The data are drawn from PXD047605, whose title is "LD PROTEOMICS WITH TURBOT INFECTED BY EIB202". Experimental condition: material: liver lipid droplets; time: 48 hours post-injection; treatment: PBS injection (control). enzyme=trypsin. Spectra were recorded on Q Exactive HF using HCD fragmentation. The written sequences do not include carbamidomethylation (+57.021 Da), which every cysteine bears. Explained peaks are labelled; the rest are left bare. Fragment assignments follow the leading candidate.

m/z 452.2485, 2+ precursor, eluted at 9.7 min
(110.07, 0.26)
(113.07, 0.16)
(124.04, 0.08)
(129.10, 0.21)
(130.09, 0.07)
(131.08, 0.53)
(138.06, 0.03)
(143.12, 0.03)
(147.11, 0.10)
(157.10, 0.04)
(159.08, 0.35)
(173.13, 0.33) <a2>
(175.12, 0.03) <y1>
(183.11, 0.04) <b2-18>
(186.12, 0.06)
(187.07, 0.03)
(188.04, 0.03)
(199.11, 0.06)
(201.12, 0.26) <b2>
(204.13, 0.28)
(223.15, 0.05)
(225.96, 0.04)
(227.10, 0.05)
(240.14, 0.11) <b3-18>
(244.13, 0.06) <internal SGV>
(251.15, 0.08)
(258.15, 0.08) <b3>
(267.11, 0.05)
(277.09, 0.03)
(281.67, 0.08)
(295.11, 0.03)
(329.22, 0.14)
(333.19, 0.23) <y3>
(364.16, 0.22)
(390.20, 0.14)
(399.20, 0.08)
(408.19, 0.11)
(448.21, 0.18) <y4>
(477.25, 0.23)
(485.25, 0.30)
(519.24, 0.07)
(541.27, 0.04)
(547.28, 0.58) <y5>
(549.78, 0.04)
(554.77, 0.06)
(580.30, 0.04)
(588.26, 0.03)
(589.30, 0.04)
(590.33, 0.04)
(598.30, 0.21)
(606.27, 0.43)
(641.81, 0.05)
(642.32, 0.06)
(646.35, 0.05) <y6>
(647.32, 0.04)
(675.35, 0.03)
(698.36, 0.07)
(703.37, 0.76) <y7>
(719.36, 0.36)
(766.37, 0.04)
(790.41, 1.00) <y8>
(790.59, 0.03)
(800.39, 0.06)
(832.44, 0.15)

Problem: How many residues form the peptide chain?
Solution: 9 amino acid residues.

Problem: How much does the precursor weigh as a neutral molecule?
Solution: Multiplying (m/z − 1.00728) by 2 gives a neutral mass of 902.482 Da.

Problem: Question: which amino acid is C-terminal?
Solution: Arginine, i.e. R.

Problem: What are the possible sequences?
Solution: ISGVVDTGR (0.99)
Likely also present: ASPEHIISEGEGK [z=3] - y1 147.11, b2 159.08, y2 204.13, y4 390.20, y5 519.24, y6 606.27, y7 719.36, y8 832.44